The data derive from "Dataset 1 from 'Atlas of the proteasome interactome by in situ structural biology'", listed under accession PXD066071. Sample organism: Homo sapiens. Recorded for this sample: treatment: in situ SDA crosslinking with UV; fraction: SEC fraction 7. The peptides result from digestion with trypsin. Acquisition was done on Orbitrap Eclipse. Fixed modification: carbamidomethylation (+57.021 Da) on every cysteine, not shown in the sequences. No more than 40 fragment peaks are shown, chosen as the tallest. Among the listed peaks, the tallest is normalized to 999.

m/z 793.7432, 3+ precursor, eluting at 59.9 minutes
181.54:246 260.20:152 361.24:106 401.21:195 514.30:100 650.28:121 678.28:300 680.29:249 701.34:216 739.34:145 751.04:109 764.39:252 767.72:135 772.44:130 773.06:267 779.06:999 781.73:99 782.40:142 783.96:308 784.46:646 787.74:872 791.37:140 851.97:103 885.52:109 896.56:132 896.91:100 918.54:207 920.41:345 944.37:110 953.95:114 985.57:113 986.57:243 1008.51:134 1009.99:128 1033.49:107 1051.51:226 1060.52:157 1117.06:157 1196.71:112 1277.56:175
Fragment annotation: 260.20 (y2 +LK); 361.24 (y3 +T); 896.56 (y8); 678.28 (b5); 791.37 (b6 +L); 920.41 (b7 +E); 1033.49 (b8 +L); 650.28 (b10²⁺ +ED(+21.98)); 896.91 (b15²⁺); 1009.99 (b17²⁺ +IL); 1060.52 (b18²⁺ +T); 1117.06 (b19²⁺ +L); 1051.51 (b18-H2O²⁺); 787.74 (precursor-H2O³⁺)
Leading candidate: RYNEDLELEDAIHTAILTLK, carrying a sodium ion in place of a proton (+21.982 Da) at an undetermined site
Probability correct: 0.90
From protein: Proteasome subunit alpha type-2 (PSMA2, P25787) | Position in protein: 177-196 | Protein's organism: Homo sapiens | Neutral mass: 2378.208 Da